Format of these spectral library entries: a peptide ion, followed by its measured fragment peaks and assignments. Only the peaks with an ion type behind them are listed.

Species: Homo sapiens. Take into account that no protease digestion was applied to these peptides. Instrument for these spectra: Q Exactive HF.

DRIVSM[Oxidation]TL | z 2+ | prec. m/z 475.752
72.082 19 imm V
74.061 34 imm T
86.097 100 imm L/I
132.102 48 y(1)
215.139 16 y(2)-H2O
233.150 32 y(2)
235.076 11 internal-SM[Oxidation]
255.109 5 b(2)-NH3
272.135 8 b(2)
336.123 7 internal-SM[Oxidation]T
362.173 6 y(3)-H2O
385.218 12 b(3)
449.206 8 y(4)-H2O
456.292 13 a(4)
484.288 75 b(4)
553.310 20 b(5)-H2O
571.320 33 b(5)
654.355 10 b(6)-CH4SO
718.355 27 b(6)
Certainty: 0.99

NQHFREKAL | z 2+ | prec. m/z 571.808
84.045 12 imm E-H2O
84.081 35 imm K-NH3
86.097 26 imm L/I
87.056 16 a(1)
102.056 11 imm E
110.072 47 imm H
132.103 17 y(1)
203.140 11 y(2)
226.083 26 b(2)-NH3
243.109 26 b(2)
362.158 14 b(3)-H2O
380.169 23 b(3)
561.315 12 internal-FREK
563.298 14 parent-NH3++
616.380 12 y(5)
763.445 87 y(6)
900.507 100 y(7)
Certainty: 0.99

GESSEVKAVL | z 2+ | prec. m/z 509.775
72.082 75 imm V
84.045 10 imm E-H2O
84.082 17 imm K-NH3
86.097 75 imm L/I
102.056 18 imm E
132.102 90 y(1)
147.077 8 internal-SS-CO
157.061 6 internal-SS-H2O
159.077 100 a(2)
175.071 11 internal-SS
187.072 95 b(2)
228.171 11 internal-VK
231.171 17 y(2)
256.094 8 b(3)-H2O
274.104 17 b(3)
286.104 17 internal-ESS-H2O
299.209 12 internal-VKA
304.114 19 internal-ESS
343.126 7 b(4)-H2O
403.184 12 internal-SSEV
428.250 7 internal-EVKA
430.303 28 y(4)
529.372 17 y(5)
589.248 11 b(6)
640.402 6 y(6)-H2O
658.414 9 y(6)
745.443 15 y(7)
788.381 54 b(8)
832.480 13 y(8)
Certainty: 0.99